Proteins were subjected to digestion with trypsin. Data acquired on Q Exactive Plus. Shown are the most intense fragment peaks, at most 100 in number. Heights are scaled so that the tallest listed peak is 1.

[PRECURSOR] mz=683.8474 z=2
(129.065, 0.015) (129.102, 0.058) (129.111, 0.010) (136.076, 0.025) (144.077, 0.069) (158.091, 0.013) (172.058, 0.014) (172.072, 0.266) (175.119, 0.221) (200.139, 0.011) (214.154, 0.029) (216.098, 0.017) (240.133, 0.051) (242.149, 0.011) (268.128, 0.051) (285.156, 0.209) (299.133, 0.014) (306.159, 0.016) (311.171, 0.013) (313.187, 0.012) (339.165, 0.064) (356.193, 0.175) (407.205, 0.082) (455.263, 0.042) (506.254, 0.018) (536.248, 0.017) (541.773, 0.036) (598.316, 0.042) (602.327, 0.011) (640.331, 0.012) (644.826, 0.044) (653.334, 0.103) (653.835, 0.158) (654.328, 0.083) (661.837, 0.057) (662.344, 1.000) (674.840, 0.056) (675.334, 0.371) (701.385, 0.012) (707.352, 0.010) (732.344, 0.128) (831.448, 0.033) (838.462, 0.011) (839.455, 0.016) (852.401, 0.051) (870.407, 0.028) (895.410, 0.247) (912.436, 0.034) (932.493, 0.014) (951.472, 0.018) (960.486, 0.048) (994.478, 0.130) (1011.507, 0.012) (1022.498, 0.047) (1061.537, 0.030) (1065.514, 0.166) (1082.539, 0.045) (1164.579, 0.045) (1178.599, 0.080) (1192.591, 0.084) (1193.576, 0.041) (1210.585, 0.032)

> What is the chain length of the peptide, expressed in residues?
Residue count: 11.

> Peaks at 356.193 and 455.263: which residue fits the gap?
The interval measures 99.070 and matches valine (V), residue mass 99.068.

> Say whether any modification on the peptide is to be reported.
Yes. The peptide carries the following: carbamylation on the N-terminus.

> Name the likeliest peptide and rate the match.
(carb)-QLAVYGRETMR (85%)

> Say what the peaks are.
136.076 = imm Y, 144.077 = a1, 158.091 = y1-NH3, 172.072 = b1, 175.119 = y1, 268.128 = b2-NH3, 285.156 = b2, 306.159 = y2, 339.165 = b3-NH3, 356.193 = b3, 407.205 = y3, 455.263 = b4, 506.254 = y8²⁺, 536.248 = y4, 541.773 = y9²⁺, 598.316 = y10²⁺, 674.840 = prec-H2O²⁺, 732.344 = y6-NH3, 831.448 = b7, 895.410 = y7-NH3, 912.436 = y7, 932.493 = a8, 960.486 = b8, 994.478 = y8-NH3, 1011.507 = y8, 1061.537 = b9, 1065.514 = y9-NH3, 1082.539 = y9, 1178.599 = y10-NH3